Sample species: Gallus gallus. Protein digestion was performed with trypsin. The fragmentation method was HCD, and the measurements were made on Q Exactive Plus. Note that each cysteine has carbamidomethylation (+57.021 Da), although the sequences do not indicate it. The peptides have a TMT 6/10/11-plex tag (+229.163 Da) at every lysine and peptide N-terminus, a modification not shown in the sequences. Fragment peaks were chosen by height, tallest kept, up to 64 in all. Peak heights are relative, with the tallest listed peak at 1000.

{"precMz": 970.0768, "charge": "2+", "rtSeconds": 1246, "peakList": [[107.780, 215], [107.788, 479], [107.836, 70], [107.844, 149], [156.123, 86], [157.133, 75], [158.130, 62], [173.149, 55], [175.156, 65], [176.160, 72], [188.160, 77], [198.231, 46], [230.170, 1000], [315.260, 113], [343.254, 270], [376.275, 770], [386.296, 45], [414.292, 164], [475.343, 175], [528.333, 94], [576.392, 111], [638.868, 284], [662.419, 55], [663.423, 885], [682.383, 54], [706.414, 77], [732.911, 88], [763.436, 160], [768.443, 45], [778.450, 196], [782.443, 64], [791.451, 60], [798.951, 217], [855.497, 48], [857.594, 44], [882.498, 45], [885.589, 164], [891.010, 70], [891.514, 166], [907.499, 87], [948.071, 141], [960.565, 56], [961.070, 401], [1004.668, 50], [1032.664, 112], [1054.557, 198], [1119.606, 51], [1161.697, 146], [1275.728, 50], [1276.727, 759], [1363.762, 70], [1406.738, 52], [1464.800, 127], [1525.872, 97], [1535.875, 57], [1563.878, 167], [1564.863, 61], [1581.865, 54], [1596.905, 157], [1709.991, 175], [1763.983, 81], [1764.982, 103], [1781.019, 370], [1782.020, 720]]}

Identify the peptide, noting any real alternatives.
1. LANKFEDSTVK (99%)

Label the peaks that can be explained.
230.170 [whole tag], 315.260 [a1+], 343.254 [b1+], 376.275 [y1+], 386.296 [a2+], 414.292 [b2+], 475.343 [y2+], 528.333 [b3+], 576.392 [y3+], 638.868 [b7++], 663.423 [y4+], 682.383 [b8++], 706.414 [y8++], 732.911 [b9++], 763.436 [y9++], 778.450 [y5+], 782.443 [b10++], 798.951 [y10++], 857.594 [a4+], 885.589 [b4+], 907.499 [y6+], 961.070 [precursor-H2O++], 1004.668 [a5+], 1032.664 [b5+], 1054.557 [y7+], 1161.697 [b6+], 1276.727 [b7+], 1363.762 [b8+], 1464.800 [b9+], 1525.872 [y9+], 1535.875 [a10+], 1563.878 [b10+], 1596.905 [y10+]

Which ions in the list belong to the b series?
b1, b2, b3, b4, b5, b6, b7, b8, b9 and b10.

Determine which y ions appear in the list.
y1, y2, y3, y4, y5, y6, y7, y8, y9 and y10.

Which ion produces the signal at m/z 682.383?
The peak at m/z 682.383 is assigned to b8++, which represents the first 8 residues (LANKFEDS), charge 2+.